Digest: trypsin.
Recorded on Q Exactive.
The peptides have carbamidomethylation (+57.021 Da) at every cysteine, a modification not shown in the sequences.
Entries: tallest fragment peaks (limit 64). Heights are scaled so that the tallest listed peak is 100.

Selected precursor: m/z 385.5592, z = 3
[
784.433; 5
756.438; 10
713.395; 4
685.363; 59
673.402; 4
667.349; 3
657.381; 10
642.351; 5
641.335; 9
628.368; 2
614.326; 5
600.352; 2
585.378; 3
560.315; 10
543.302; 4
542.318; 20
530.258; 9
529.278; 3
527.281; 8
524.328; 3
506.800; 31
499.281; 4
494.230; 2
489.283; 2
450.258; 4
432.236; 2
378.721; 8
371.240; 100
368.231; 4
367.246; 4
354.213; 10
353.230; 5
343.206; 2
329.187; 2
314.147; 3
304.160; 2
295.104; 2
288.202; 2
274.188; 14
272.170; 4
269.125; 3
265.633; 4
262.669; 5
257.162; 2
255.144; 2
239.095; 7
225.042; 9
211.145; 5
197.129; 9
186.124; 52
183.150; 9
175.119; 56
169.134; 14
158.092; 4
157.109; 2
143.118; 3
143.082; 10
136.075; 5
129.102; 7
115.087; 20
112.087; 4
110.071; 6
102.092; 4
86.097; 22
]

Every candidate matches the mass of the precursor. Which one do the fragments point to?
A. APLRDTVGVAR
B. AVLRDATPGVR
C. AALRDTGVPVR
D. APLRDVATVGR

Which one? C, AALRDTGVPVR.

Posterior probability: 0.99
Peak assignments:
imm. L/I	86.097
imm. R-NH3	112.087
a2	115.087
b2	143.082
y1-H2O	157.109
y1-NH3	158.092
VP-CO internal	169.134
y1	175.119
y3 2+	186.124
VP internal	197.129
b5-H2O 2+	255.144
y2-NH3	257.162
y2	274.188
y3-H2O	353.230
y3-NH3	354.213
y3	371.240
y8 2+	450.258
y9 2+	506.800
y10 2+	542.318
b7-H2O	667.349
b7	685.363
a8	756.438
b8	784.433